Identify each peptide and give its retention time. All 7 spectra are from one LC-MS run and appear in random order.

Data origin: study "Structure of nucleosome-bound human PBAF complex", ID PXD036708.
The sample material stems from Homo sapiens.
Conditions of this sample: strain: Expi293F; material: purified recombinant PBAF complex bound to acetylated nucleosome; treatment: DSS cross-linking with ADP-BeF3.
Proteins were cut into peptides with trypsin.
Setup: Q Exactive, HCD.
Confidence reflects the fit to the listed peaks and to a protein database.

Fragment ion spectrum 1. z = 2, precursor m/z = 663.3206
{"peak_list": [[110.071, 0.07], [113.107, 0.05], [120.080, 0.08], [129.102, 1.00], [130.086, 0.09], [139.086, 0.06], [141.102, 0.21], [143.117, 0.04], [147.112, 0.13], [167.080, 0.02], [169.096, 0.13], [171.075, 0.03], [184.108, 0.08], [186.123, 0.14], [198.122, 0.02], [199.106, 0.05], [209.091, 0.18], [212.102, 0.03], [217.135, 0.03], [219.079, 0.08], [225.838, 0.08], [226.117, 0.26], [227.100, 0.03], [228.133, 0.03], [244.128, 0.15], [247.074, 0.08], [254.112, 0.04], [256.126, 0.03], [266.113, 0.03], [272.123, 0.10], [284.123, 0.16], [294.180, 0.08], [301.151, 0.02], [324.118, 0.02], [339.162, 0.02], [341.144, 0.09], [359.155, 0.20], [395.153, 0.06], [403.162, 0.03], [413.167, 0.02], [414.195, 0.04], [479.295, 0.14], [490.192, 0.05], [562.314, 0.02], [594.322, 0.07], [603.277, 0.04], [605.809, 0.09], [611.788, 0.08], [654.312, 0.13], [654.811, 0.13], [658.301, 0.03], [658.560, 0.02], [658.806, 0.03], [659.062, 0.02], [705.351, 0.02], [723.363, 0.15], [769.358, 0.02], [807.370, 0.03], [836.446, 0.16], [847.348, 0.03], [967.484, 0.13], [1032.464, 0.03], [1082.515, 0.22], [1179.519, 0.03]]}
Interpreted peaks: F immonium = 120.080, y1-H2O = 129.102, y1-NH3 = 130.086, y1 = 147.112, int. DM-CO = 219.079, b2-H2O = 226.117, b2-NH3 = 227.100, b2 = 244.128, int. DM = 247.074, y2 = 294.180, int. DK[Carbamidomethyl] = 301.151, b3-H2O = 341.144, b3 = 359.155, y3 = 479.295, b4 = 490.192, y4 = 594.322, b5 = 603.277, y9²⁺ = 605.809, prec-H2O²⁺ = 654.312, prec-NH3²⁺ = 654.811, y5-H2O = 705.351, y5 = 723.363, y6 = 836.446, b7 = 847.348, y7 = 967.484, b8 = 1032.464, y8 = 1082.515
Suggested sequence: DKDMLEDK[Carbamidomethyl]FK
Conf.: highly likely, 90%
RT: 23.7 min

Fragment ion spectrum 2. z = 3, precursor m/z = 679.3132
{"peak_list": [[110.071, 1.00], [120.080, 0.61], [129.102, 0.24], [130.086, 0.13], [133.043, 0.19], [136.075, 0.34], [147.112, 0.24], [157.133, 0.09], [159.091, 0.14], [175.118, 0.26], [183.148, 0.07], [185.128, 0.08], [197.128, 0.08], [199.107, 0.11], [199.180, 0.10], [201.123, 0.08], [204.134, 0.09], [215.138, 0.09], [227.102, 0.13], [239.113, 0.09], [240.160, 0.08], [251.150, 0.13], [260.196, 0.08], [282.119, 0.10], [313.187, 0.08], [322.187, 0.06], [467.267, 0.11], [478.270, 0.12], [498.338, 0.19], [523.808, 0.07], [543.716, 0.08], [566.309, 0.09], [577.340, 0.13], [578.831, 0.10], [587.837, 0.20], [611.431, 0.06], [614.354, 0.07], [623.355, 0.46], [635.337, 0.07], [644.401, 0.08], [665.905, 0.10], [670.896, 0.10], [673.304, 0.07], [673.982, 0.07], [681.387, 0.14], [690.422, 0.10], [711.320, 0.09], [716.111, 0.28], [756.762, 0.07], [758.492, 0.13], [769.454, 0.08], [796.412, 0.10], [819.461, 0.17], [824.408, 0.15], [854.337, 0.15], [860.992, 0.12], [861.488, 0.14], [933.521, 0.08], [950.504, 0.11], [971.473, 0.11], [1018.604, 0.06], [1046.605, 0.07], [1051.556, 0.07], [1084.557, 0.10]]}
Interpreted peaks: H immonium = 110.071, y1-H2O = 129.102, y1-NH3 = 130.086, C(cam) immonium = 133.043, y1 = 147.112, y2 = 260.196, b3 = 282.119, y4 = 478.270, b10²⁺ = 543.716, y5 = 577.340, prec-H2O³⁺ = 673.304, y6 = 690.422, y7 = 819.461, b8 = 854.337, y8 = 950.504, y9 = 1051.556
Suggested sequence: SGHPSC[Carbamidomethyl]LDMTMELVSMIK
Conf.: almost certain, 99%
RT: 93.8 min

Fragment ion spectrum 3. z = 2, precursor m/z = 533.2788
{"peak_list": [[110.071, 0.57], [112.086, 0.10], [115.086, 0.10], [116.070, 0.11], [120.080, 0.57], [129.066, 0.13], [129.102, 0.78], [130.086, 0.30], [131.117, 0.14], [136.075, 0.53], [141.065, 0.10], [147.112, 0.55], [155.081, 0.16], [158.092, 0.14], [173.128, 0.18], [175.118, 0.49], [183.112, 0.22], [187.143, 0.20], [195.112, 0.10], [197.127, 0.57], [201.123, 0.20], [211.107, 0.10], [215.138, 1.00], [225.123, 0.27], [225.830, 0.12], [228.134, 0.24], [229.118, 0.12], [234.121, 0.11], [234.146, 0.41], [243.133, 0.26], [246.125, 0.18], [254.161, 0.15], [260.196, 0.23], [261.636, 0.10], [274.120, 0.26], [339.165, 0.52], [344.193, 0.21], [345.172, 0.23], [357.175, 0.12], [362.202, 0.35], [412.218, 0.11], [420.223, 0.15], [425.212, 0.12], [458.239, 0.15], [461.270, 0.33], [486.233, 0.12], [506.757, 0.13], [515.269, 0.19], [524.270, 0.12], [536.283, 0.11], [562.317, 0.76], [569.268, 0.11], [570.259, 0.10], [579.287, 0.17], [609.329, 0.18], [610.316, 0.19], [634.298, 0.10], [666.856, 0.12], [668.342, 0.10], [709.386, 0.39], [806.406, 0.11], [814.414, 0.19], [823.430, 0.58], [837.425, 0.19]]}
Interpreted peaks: F immonium = 120.080, y1-H2O = 129.102, y1-NH3 = 130.086, y1 = 147.112, int. TV-CO = 173.128, int. TV-H2O = 183.112, int. TV = 201.123, a2 = 215.138, b2-H2O = 225.123, int. LN = 228.134, y2 = 234.146, b2 = 243.133, b3-H2O = 339.165, y3-H2O = 344.193, y3-NH3 = 345.172, b3 = 357.175, y3 = 362.202, y7²⁺ = 412.218, y4 = 461.270, b4-H2O = 486.233, prec-H2O²⁺ = 524.270, y5 = 562.317, y6 = 709.386, y7-NH3 = 806.406, b7-H2O = 814.414, y7 = 823.430
Suggested sequence: ELNFTVQSK
Conf.: almost certain, 99%
RT: 38.8 min

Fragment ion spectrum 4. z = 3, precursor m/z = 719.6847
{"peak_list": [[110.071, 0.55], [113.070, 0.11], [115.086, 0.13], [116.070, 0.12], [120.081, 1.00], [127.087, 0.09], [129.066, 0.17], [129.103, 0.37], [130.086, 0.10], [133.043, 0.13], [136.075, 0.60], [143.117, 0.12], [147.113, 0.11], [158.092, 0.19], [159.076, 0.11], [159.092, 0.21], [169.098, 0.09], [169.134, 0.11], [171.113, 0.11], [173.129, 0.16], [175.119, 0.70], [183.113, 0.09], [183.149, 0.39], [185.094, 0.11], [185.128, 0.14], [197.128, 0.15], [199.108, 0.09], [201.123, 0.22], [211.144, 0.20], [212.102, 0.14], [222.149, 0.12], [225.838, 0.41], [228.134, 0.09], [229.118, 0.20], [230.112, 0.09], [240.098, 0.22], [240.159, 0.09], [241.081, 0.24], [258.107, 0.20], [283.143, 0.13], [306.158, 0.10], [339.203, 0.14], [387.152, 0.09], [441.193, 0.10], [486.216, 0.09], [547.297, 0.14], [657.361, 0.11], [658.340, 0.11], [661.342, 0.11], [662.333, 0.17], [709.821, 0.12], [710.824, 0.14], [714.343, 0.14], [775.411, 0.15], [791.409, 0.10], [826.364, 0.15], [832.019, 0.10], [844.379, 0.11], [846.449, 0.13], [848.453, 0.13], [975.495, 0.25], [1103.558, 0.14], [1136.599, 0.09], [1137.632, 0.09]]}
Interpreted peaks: y1-NH3 = 158.092, y1 = 175.119, a2 = 230.112, b2-H2O = 240.098, b2-NH3 = 241.081, b2 = 258.107, y2 = 306.158, int. PLQ = 339.203, b3 = 387.152, b4 = 486.216, y4 = 547.297, y11²⁺ = 657.361, y5 = 662.333, y6 = 775.411, b7-H2O = 826.364, b7 = 844.379, y7 = 846.449, y8 = 975.495, y9 = 1103.558
Suggested sequence: QEEVEQTPLQEALN[Deamidated]QLMR
Conf.: almost certain, 98%
RT: 113.4 min

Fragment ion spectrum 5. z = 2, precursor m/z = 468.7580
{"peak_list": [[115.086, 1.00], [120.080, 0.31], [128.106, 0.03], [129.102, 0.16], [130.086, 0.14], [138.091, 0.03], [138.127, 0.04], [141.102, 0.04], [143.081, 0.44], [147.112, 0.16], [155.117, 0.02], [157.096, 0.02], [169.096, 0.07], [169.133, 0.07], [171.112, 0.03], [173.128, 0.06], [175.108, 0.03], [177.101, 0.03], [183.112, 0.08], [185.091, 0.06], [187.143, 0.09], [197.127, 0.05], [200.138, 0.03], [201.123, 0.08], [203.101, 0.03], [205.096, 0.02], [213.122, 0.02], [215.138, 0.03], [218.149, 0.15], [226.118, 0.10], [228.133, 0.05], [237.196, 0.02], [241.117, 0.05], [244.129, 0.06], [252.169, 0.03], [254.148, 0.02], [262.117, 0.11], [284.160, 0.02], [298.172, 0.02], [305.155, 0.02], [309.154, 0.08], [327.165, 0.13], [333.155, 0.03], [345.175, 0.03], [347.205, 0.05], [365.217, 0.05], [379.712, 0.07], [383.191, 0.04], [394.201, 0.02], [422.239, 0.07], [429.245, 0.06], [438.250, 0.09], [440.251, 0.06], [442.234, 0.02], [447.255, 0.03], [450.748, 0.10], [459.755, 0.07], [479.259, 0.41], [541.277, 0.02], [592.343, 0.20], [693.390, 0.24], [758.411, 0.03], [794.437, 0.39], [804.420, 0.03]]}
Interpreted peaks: a1 = 115.086, F immonium = 120.080, y1-H2O = 129.102, y1-NH3 = 130.086, b1 = 143.081, y1 = 147.112, int. LG = 171.112, int. TT-CO = 175.108, int. GF-CO = 177.101, int. TT-H2O = 185.091, int. TL-CO = 187.143, int. TL-H2O = 197.127, y2-H2O = 200.138, y2-NH3 = 201.123, int. TT = 203.101, int. GF = 205.096, int. TL = 215.138, y2 = 218.149, b2-H2O = 226.118, int. LGG = 228.133, b2 = 244.129, int. GGF = 262.117, b3-H2O = 327.165, int. GGFA = 333.155, b3 = 345.175, y3-H2O = 347.205, y3 = 365.217, y4 = 422.239, b4-H2O = 440.251, prec-H2O²⁺ = 459.755, y5 = 479.259, y6 = 592.343, y7 = 693.390, y8 = 794.437
Suggested sequence: [Carbamyl]-VTTLGGFAK
Conf.: highly likely, 90%
RT: 77.5 min

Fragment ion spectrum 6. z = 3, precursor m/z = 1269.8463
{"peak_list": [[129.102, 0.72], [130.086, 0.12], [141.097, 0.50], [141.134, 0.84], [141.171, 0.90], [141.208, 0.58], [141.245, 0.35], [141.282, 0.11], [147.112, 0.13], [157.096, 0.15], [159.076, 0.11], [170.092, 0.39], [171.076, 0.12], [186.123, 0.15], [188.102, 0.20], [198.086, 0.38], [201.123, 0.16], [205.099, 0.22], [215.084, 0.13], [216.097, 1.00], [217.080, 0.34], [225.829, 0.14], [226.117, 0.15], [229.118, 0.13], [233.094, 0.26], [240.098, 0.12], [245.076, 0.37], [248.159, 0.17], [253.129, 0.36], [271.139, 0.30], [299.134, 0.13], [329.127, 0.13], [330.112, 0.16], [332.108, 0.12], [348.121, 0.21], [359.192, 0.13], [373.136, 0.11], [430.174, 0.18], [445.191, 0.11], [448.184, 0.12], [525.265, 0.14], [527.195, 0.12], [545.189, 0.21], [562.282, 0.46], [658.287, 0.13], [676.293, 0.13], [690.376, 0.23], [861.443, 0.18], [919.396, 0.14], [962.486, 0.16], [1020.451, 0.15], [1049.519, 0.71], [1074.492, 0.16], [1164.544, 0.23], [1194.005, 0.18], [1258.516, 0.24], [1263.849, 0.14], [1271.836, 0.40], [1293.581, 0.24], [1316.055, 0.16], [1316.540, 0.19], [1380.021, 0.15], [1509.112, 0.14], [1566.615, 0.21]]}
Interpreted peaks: y1-H2O = 129.102, y1-NH3 = 130.086, y1 = 147.112, int. GT = 159.076, int. GK = 186.123, a3 = 188.102, b3-H2O = 198.086, int. DL-CO = 201.123, int. TM-CO = 205.099, int. TM-H2O = 215.084, b3 = 216.097, int. TD = 217.080, int. DL = 229.118, int. TM = 233.094, int. DE = 245.076, y2 = 248.159, b4-H2O = 329.127, int. MTD-H2O = 330.112, int. DES = 332.108, int. MTD = 348.121, y3-NH3 = 359.192, int. DEQ = 373.136, b5-H2O = 430.174, int. TDLD = 445.191, b5 = 448.184, y10²⁺ = 525.265, y5 = 562.282, b7-H2O = 658.287, b7 = 676.293, y6 = 690.376, y8 = 861.443, y17²⁺ = 919.396, y9 = 962.486, y19²⁺ = 1020.451, y10 = 1049.519, y11 = 1164.544, y22²⁺ = 1194.005, prec-H2O³⁺ = 1263.849, y12 = 1293.581, b25²⁺ = 1380.021, y27²⁺ = 1509.112, y28²⁺ = 1566.615
Suggested sequence: GGTMTDLDEQEDESMETTGKDEDEN[Deamidated]STGNKGEQTK
Conf.: almost certain, 99%
RT: 33.4 min

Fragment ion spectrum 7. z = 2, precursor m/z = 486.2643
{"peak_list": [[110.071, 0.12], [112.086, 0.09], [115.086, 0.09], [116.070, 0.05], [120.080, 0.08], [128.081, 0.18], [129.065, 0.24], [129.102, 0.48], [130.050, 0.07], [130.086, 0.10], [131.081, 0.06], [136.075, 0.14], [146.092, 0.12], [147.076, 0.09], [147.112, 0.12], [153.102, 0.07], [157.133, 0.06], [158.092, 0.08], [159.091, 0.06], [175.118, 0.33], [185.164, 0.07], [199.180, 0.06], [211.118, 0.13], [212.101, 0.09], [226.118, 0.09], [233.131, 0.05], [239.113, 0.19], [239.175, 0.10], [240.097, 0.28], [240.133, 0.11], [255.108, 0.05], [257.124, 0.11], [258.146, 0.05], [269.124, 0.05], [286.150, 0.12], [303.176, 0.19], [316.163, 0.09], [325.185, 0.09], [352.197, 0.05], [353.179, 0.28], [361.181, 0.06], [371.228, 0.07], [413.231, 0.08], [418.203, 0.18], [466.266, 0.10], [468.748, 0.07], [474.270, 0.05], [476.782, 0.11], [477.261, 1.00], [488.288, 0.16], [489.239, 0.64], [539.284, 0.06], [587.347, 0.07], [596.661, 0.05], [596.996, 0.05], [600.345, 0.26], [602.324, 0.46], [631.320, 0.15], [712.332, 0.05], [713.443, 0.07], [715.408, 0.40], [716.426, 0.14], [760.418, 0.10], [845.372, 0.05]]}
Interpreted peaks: R-NH3 immonium = 112.086, y1-H2O = 129.065, y1-NH3 = 130.050, y1 = 147.076, b2-H2O = 239.113, b2-NH3 = 240.097, b2 = 257.124, y2-NH3 = 286.150, y2 = 303.176, b3-H2O = 352.197, b3-NH3 = 353.179, b7²⁺ = 413.231, y3 = 418.203, b4-NH3 = 466.266, prec-H2O²⁺ = 477.261, y4 = 489.239, y5 = 602.324, y6 = 715.408
Suggested sequence: QQLLADRQ
Conf.: almost certain, 99%
RT: 19.8 min